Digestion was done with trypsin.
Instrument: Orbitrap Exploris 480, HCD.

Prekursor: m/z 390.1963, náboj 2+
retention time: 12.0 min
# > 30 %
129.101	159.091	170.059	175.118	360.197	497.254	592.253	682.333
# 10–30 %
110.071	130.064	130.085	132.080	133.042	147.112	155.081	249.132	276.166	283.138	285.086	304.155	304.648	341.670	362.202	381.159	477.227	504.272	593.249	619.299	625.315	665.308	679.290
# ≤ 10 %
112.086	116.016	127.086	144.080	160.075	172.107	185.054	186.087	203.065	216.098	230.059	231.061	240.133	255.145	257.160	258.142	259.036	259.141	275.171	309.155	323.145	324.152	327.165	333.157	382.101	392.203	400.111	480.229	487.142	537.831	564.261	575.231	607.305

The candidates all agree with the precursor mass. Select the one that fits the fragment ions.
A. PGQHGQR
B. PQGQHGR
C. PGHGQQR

A = PGQHGQR. How many b and y ions does each candidate match? 9 for A, 6 for B and 6 for C.

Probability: 0.99
Fragment assignments: 110.071 = Imm-H, 112.086 = Imm-R-NH3, 127.086 = a2+, 155.081 = b2+, 175.118 = y1+, 249.132 = y4++, 255.145 = a3+, 283.138 = b3+, 304.648 = y5-NH3++, 323.145 = int GQH, 333.157 = y6-NH3++, 341.670 = y6++, 360.197 = y3+, 480.229 = y4-NH3+, 497.254 = y4+, 625.315 = y5+, 665.308 = y6-NH3+, 682.333 = y6+